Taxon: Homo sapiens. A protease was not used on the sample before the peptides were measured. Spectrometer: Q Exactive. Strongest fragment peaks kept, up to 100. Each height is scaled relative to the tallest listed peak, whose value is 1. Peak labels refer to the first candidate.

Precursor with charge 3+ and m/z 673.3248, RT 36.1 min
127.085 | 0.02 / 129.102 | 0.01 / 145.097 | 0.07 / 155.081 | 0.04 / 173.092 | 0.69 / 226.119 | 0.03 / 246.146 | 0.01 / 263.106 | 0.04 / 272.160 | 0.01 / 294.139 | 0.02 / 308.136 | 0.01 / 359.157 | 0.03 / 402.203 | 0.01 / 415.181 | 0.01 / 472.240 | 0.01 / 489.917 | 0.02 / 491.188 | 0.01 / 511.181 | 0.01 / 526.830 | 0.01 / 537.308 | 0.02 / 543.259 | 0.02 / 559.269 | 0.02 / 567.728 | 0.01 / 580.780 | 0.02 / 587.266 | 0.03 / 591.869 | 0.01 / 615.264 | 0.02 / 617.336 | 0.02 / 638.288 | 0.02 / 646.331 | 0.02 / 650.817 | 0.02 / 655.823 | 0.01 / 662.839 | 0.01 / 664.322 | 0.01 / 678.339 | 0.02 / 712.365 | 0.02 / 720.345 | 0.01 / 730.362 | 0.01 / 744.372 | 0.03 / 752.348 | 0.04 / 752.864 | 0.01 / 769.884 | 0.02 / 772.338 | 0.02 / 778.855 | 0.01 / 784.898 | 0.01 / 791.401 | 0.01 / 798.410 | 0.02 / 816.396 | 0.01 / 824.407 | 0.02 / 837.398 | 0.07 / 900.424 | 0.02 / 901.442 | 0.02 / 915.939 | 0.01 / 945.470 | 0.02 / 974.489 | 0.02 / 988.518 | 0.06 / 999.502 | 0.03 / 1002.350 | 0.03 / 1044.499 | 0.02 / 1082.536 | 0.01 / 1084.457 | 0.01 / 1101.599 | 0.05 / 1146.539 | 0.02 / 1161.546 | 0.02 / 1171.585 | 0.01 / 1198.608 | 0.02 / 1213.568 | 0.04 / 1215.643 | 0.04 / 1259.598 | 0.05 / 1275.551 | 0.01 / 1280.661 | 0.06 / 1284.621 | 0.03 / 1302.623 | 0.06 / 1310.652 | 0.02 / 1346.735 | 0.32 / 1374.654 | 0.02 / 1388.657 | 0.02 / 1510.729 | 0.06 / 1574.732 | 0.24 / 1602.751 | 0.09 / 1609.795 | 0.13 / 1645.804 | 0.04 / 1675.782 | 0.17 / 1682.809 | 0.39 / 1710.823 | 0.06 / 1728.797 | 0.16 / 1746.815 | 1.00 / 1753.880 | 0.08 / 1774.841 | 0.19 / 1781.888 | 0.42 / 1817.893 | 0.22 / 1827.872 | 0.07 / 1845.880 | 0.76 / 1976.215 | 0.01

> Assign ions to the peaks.
145.097 a2, 155.081 b2-H2O, 173.092 b2, 226.119 b3-H2O, 272.160 y3, 359.157 b4, 415.181 internal-ADLD, 472.240 b5, 559.269 a6, 587.266 b6, 678.339 b12 2+, 816.396 b14 2+, 1044.499 b10-H2O, 1171.585 y10, 1682.809 b15-CH4SO, 1728.797 b15-H2O, 1746.815 b15, 1774.841 y15, 1781.888 y16-CH4SO, 1817.893 a16, 1827.872 b16-H2O, 1845.880 b16

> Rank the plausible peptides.
ATADLDLM[Oxidation]KSHRFEDVPG
P(correct): 99%

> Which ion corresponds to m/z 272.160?
m/z 272.160 is y3: the last 3 residues (VPG), charge 1+.